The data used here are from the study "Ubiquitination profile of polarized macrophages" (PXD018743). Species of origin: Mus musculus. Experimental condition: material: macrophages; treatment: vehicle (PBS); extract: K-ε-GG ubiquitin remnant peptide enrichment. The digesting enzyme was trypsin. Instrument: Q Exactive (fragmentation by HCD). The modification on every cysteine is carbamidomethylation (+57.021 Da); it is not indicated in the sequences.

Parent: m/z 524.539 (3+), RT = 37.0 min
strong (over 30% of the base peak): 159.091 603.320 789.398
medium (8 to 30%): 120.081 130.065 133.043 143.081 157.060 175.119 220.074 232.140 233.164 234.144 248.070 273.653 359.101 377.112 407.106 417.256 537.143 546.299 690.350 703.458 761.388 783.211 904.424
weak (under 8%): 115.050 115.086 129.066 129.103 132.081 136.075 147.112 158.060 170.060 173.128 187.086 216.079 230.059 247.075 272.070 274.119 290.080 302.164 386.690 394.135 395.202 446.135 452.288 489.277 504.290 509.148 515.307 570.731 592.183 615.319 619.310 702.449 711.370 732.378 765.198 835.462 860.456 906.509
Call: CSECMDWGEK[+114.0429]R
Certainty: high
Intensity explained: 65%
Bond coverage: 9 of 10
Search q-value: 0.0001
Protein match: Transmembrane protein 50A (Tmem50a, Q9CXL1)
Residues: 10-20
Species: Mus musculus
Neutral mass: 1570.595 Da
Stretches of unproven order: C1-S2
Fragment ions:
| m/z | ion |
|---|---|
| 175.119 | y1+ |
| 417.256 | y2+ |
| 546.299 | y3+ |
| 273.653 | y3++ |
| 603.320 | y4+ |
| 302.164 | y4++ |
| 789.398 | y5+ |
| 395.202 | y5++ |
| 904.424 | y6+ |
| 248.070 | b2+ |
| 377.112 | b3+ |
| 537.143 | b4+ |
| 783.211 | b6+ |
| 386.690 | y5-NH3++ |
| 230.059 | b2-H2O+ |
| 359.101 | b3-H2O+ |
| 765.198 | b6-H2O+ |
| 133.043 | a1+ |
| 220.074 | a2+ |
| 509.148 | a4+ |
| 247.075 | MD internal |
| 272.070 | EC-H2O internal |
| 290.080 | EC internal |
| 407.106 | CMD internal |
| 159.091 | Imm-W |